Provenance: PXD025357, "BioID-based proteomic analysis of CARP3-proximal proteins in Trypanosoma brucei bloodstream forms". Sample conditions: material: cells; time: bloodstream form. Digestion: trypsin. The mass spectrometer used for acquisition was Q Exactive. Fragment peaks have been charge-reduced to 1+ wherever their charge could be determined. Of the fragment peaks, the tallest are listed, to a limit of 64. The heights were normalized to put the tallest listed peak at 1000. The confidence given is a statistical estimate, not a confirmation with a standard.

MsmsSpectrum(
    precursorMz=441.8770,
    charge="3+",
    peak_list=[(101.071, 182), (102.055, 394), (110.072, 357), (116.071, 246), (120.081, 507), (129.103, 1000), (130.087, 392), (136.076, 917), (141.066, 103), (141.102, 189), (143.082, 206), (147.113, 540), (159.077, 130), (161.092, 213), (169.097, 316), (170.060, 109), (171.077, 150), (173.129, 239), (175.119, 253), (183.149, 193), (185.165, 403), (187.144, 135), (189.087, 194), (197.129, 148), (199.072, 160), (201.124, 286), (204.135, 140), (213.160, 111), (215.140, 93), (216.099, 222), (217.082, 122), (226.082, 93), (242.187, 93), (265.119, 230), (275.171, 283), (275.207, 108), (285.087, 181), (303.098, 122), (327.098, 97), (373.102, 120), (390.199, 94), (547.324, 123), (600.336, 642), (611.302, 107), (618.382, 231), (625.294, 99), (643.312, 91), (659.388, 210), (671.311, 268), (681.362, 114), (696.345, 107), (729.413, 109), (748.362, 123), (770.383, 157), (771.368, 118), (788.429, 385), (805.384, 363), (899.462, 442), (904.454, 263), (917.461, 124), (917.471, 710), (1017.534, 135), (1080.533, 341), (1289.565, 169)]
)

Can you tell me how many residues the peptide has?
Length: 11 residues.

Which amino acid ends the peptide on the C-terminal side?
The residue is lysine (K).

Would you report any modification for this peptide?
No.

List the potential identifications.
{"NEYEELRDAGK": 0.99}

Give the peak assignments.
- y(1), 147.113
- y(2), 204.135
- y(3), 275.171
- y(4), 390.199
- y(6), 659.388
- y(7), 788.429
- y(8), 917.471
- y(9), 1080.533
- y(1)-H2O, 129.103
- y(1)-NH3, 130.087
- y(8)-H2O, 899.462
- b(2)-H2O, 226.082
- a(2), 216.099
- imm. E, 102.055
- imm. Y, 136.076

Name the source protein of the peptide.
60S ribosomal protein L10, putative (Tb09.211.0110, Q38EC5), residues 179 to 189.

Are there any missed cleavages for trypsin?
It contains 1, located after R7.

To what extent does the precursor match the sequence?
Error in ppm: -0.8 (calculated m/z 441.8774).